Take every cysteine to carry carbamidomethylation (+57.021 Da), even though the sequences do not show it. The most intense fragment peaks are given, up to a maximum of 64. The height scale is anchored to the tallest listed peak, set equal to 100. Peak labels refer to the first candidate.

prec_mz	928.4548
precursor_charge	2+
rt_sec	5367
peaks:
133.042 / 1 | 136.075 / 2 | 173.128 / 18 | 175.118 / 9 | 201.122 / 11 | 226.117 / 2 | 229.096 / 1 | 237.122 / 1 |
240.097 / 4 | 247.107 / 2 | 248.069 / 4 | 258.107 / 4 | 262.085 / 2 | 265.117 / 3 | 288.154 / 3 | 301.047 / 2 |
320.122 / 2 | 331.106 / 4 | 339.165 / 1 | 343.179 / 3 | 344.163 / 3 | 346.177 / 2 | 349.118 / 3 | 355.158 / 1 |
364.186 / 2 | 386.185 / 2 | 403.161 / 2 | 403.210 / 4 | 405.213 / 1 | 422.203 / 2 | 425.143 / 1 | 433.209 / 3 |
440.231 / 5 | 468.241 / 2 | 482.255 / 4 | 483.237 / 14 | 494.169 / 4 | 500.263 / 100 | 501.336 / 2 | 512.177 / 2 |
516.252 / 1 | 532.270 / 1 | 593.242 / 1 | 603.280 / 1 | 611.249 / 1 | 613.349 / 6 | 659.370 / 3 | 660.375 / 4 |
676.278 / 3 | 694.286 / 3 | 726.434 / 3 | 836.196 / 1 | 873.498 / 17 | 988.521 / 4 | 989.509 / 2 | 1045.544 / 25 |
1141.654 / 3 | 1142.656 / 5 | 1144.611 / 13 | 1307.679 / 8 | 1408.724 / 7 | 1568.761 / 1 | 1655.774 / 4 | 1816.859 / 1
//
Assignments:
| m/z | ion |
|---|---|
| 175.118 | y1 +R |
| 403.210 | y3 +PM |
| 500.263 | y4 +P |
| 613.349 | y5 +I |
| 726.434 | y6 +L |
| 873.498 | y7 +F |
| 988.521 | y8 +D |
| 1045.544 | y9 +G |
| 1144.611 | y10 +V |
| 1307.679 | y11 +Y |
| 1408.724 | y12 +T |
| 1568.761 | y13 +C |
| 1655.774 | y14 +S |
| 201.122 | b2 +TV |
| 288.154 | b3 +S |
| 386.185 | y3-NH3 |
| 482.255 | y4-H2O |
| 483.237 | y4-NH3 |
| 694.286 | b6-H2O |
| 173.128 | a2 |
| 237.122 | internal TY-CO |
| 247.107 | internal TY-H2O |
| 248.069 | internal SC |
| 262.085 | internal CT |
| 265.117 | internal TY |
| 320.122 | internal GDF |
| 331.106 | internal SCT-H2O |
| 346.177 | internal TYV-H2O |
| 349.118 | internal SCT |
| 364.186 | internal TYV |
| 433.209 | internal GDFL |
| 512.177 | internal SCTY |
| 133.042 | C(cam) immonium |
| 136.075 | Y immonium |
Rank 1: TVSCTYVGDFLIPPMR 99%
Modifications: only the fixed ones
Molecular formula: C83H130N20O24S2
Mass error: -3.1 ppm
Species: Nitrospira moscoviensis
Order not fixed by the main ion series: T1-V2, P14-M15

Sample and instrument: Organism: Nitrospira moscoviensis. Sample details: run type: fraction series; strain: M-1; genome: NZ_CP011801.1; material: cells; medium: NOB mineral salts medium with nitrite; setting: membrane bioreactor, steady state; extract: soluble protein fraction, high pH reversed-phase fractionated; fraction: high pH fraction 7. Digestion was done with trypsin. Acquired on Q Exactive.